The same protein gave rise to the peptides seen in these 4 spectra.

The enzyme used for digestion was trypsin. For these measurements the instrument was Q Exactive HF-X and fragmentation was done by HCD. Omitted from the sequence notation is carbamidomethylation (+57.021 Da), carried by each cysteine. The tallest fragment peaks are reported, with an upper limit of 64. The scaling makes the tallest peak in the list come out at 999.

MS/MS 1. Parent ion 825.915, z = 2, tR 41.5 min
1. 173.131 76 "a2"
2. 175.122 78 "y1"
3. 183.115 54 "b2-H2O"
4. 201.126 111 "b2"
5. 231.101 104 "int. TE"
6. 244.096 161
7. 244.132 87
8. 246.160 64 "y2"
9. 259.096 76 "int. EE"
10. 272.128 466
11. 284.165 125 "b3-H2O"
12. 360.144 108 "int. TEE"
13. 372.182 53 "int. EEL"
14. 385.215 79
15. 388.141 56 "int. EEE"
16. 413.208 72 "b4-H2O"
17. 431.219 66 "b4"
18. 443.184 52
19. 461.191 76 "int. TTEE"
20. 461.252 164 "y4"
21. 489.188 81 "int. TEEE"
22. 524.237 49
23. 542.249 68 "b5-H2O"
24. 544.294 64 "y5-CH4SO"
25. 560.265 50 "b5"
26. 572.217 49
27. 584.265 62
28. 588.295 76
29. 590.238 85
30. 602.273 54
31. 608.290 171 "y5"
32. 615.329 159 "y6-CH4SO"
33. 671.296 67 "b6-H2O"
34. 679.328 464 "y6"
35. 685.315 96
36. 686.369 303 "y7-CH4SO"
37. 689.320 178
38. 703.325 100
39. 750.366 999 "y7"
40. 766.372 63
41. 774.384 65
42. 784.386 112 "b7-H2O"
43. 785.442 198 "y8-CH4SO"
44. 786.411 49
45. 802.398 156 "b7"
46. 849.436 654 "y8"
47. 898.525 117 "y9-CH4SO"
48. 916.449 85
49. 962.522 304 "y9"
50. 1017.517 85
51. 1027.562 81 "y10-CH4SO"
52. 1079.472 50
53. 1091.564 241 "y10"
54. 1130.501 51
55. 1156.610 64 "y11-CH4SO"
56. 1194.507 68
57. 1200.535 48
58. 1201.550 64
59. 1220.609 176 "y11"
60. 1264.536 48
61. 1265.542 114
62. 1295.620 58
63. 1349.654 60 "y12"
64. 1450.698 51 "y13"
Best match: VTTEEELVAAM[+15.9949]SQAR, 99%

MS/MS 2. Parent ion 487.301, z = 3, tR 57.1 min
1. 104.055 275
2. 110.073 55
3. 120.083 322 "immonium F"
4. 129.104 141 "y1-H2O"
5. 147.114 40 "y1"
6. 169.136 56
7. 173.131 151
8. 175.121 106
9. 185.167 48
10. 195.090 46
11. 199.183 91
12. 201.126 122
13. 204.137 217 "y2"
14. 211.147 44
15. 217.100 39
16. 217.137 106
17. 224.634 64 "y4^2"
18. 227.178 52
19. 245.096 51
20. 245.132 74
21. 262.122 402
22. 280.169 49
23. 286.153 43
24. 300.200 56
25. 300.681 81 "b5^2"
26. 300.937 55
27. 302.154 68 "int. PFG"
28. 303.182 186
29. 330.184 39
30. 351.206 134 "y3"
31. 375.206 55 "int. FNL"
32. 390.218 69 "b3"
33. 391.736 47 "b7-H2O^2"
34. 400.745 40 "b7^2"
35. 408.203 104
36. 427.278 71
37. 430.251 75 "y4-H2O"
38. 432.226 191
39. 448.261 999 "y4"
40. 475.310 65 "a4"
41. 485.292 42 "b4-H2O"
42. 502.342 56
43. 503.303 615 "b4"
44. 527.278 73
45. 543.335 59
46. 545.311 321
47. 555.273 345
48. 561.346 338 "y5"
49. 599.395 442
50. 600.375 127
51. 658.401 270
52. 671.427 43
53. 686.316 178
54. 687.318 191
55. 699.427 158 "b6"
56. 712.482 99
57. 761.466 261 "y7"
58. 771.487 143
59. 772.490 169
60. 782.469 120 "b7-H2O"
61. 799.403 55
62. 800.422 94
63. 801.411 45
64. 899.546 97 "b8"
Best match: KFNLPVTVLPFGK, 99%
Likely interfering peptide: HGVNFMILLEQR, 3+, precursor 486.27. Ions: y1 = 175.121 | b2 = 195.090 | y2 = 303.182 | b4 = 408.203 | y3 = 432.226 | y4 = 545.311 | b5 = 555.273 | y5 = 658.401 | b6 = 686.316 | y6 = 771.487 | b7 = 799.403

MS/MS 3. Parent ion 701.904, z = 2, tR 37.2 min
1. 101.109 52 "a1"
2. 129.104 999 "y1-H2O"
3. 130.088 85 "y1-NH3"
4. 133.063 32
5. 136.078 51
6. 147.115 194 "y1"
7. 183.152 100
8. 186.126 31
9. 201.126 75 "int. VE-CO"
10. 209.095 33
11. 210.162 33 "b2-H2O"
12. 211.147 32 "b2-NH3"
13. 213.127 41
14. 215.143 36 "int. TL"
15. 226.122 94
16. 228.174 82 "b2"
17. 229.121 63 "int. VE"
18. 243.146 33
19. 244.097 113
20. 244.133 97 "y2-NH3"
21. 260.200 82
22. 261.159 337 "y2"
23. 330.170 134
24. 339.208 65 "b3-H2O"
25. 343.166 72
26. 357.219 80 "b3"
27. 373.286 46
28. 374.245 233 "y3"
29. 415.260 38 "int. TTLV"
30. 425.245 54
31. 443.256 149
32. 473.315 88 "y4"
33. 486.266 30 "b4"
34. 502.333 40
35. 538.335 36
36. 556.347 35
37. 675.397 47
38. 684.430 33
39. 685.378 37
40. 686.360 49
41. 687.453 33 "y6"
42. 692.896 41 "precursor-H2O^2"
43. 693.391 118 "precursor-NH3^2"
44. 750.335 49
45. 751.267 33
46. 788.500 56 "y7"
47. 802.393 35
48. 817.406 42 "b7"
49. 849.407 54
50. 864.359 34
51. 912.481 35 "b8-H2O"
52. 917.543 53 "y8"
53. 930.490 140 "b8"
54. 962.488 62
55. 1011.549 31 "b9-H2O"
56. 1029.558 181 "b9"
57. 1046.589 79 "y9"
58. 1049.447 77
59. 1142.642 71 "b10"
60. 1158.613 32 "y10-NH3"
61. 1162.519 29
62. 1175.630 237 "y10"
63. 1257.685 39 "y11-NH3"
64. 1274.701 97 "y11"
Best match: KVEEETTLVLNK, 99%

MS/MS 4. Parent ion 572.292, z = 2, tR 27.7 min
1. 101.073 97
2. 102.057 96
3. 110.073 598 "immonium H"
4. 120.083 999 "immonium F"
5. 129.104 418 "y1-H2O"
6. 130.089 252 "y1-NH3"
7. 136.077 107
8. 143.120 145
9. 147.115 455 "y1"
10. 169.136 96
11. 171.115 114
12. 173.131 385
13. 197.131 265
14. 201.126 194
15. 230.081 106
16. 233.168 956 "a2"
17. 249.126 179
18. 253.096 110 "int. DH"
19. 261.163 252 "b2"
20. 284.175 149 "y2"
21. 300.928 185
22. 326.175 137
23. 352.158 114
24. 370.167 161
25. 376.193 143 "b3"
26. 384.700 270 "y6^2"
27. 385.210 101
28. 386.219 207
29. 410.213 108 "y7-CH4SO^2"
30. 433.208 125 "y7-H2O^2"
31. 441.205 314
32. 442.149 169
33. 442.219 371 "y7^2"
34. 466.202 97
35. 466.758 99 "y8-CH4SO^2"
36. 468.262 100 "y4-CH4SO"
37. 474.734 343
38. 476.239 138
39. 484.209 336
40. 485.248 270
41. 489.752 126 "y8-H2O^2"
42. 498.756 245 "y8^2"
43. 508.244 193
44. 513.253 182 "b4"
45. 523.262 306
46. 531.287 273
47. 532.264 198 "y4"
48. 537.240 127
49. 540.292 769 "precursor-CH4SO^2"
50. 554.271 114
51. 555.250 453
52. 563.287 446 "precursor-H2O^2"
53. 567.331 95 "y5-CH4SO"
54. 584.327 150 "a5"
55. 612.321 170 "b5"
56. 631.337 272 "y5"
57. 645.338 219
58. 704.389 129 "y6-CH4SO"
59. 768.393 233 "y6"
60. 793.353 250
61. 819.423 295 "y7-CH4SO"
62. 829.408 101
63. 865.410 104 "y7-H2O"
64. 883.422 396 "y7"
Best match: FLDHVM[+15.9949]THK, 99%

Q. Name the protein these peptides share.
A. Alpha-keto-acid decarboxylase (RAK27_02495, A0AAW9JPW6, Carnobacterium maltaromaticum).

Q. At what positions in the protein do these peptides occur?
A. FLDHVMTHK (31-39), KVEEETTLVLNK (186-197), KFNLPVTVLPFGK (231-243), VTTEEELVAAMSQAR (500-514).

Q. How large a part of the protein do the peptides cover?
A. 49 of 548 amino acid residues (9%).